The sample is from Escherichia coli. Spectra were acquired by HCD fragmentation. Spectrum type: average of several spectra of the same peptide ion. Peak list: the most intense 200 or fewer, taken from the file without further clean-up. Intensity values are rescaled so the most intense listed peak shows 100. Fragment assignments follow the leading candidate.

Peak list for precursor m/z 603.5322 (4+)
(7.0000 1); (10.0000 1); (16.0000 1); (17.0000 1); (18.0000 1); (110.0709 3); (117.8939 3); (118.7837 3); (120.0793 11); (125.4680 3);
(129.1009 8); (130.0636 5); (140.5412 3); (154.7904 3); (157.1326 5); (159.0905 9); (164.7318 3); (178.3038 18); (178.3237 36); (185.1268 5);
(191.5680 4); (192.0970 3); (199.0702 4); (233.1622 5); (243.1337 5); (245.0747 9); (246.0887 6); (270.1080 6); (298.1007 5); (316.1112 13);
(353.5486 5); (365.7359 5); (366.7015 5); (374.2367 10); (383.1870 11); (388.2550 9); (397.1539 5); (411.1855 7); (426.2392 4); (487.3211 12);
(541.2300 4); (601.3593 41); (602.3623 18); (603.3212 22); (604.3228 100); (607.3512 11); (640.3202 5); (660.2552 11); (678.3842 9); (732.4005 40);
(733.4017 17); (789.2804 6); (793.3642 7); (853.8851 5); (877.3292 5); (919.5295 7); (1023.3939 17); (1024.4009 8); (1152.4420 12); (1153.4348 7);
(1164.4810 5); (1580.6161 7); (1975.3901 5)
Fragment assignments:
374.2367 → y3 +NIK
487.3211 → y4 +L
601.3593 → y5 +N
732.4005 → y6 +M
366.7015 → y6^2+
853.8851 → y14^2+
245.0747 → b2 +ED
316.1112 → b3 +A
1164.4810 → b10
1580.6161 → b13 +WDD
129.1009 → y1-H2O
298.1007 → b3-H2O
411.1855 → b4-H2O
157.1326 → int AL-CO
185.1268 → int AL
243.1337 → int LE
246.0887 → int MN
120.0793 → immonium F
159.0905 → immonium W
602.3623 → y5 13C
733.4017 → y6 13C
Assignment: EDALEFSEKDWDDVMNLNIK (0.90)
Elemental formula: C105H159N25O38S | Theoretical neutral mass: 2410.0999 Da | Cleavages seen: 9 of 19